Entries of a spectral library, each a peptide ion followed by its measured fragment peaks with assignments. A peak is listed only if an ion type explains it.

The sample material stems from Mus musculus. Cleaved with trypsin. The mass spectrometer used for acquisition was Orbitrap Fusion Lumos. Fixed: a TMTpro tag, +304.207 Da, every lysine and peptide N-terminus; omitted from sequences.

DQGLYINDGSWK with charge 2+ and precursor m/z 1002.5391
451.318(100) y1+
420.239(87) b1+
881.466(86) b5+
781.448(77) y4+
718.402(73) b4+
1010.518(51) y6+
605.319(47) b3+
305.213(45) cleaved tag
690.407(39) a4+
1223.616(37) b8+
637.397(34) y2+
994.545(34) b6+
548.298(30) b2+
896.475(27) y5+
1123.600(25) y7+
853.469(23) a5+
159.091(18) imm. W
1286.662(17) y8+
1108.591(17) b7+
724.428(15) y3+
1367.667(12) b10+
520.305(10) a2+
1584.824(10) y11+
1567.804(8) y11-NH3+
966.558(7) a6+
1339.677(6) a10+
1280.644(6) b9+
1206.589(6) b8-NH3+
Reliability: confident

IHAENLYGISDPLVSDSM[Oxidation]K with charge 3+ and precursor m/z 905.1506
869.478(100) b5+
982.562(54) b6+
1202.647(37) b8+
823.446(28) y5-CH4SO+
954.566(25) a6+
451.319(22) y1+
887.443(22) y5+
378.222(15) b4++
621.387(15) y3-CH4SO+
278.182(15) b2++
1517.794(15) b11+
418.297(14) b1+
1145.625(14) b7+
1132.651(13) y8-CH4SO+
183.149(12) internal PL-CO
555.356(11) b2+
211.143(11) internal PL
755.435(10) b4+
841.483(10) a5+
922.516(10) y6-CH4SO+
986.513(10) y6+
305.214(9) cleaved tag
800.413(8) y4+
1117.629(7) a7+
626.392(7) b3+
1196.648(6) y8+
685.386(6) y3+
736.416(6) y4-CH4SO+
851.466(5) b5-H2O+
534.357(5) y2-CH4SO+
313.701(5) b3++
598.351(5) y2+
527.361(4) a2+
413.203(4) internal ISDP
482.779(4) b6-H2O++
315.129(3) internal AEN
300.119(3) internal SDP
390.302(3) a1+
692.879(3) b10-H2O++
593.313(3) b8-NH3++
1035.593(3) y7-CH4SO+
310.213(3) internal PLV
326.169(3) internal DPL
658.368(3) b9++
Reliability: confident

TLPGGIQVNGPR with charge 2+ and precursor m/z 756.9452
994.542(100) y10+
406.262(73) b1+
305.214(57) cleaved tag
519.346(44) b2+
1107.625(35) y11+
175.119(27) y1+
977.519(19) y10-NH3+
491.351(17) a2+
426.210(15) y4-NH3+
730.440(14) b5+
843.527(13) b6+
329.193(13) y3+
747.935(12) prec-H2O++
378.267(12) a1+
255.145(10) y2-NH3+
552.314(10) internal PGGIQV
272.171(9) y2+
971.584(8) b7+
325.185(7) internal LPGG
670.365(7) y6+
Reliability: confident